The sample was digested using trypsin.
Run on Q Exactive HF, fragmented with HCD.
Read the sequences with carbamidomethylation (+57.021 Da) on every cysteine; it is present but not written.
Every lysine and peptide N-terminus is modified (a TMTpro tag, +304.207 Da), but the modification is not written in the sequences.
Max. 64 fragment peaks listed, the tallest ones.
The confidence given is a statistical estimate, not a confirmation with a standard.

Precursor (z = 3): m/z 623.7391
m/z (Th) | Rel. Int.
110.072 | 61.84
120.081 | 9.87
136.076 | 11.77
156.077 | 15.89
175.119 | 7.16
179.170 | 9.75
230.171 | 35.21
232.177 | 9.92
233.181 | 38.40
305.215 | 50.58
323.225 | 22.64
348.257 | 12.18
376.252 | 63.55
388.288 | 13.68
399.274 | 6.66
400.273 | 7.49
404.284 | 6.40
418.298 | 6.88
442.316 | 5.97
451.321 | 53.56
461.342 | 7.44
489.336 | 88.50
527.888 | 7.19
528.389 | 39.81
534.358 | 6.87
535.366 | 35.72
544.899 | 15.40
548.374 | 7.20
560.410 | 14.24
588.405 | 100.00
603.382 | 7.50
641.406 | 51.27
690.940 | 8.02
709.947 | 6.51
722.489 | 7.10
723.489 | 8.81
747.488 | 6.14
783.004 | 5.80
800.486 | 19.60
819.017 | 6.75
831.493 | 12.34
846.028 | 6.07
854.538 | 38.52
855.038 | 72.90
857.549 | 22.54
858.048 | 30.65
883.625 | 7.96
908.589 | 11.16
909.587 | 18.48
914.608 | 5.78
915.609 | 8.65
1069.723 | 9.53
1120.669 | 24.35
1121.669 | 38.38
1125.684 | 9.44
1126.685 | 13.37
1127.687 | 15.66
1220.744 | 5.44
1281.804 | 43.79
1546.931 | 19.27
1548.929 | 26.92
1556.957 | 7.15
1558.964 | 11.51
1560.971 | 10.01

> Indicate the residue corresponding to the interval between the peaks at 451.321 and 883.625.
The gap equals 432.304 and corresponds to lysine (K) with a TMTpro tag, which has a residue mass of 432.302.

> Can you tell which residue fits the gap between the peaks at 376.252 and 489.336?
The gap equals 113.084 and corresponds to leucine or isoleucine (L/I), which has a residue mass of 113.084.

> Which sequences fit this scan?
  ALVPDSVKK - 99%

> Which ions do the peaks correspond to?
mz,ion
305.215,cleaved tag
348.257,a1
376.252,b1
442.316,y2++
451.321,y1
461.342,a2
489.336,b2
535.366,y4++
560.410,a3
588.405,b3
641.406,y6++
690.940,y7++
709.947,b8++
747.488,y8++
800.486,b5
831.493,PDSVK internal
883.625,y2
1069.723,y4
1281.804,y6

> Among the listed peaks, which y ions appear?
y1, y2, y4, y6, y7 and y8.

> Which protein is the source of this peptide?
Transcription and mRNA export factor ENY2 (ENY2, Q9NPA8), residues 77 to 85.

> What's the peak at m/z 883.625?
At m/z 883.625 the ion is y2, which denotes the last 2 residues (KK), charge 1+.

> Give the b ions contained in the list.
b1, b2, b3, b5 and b8.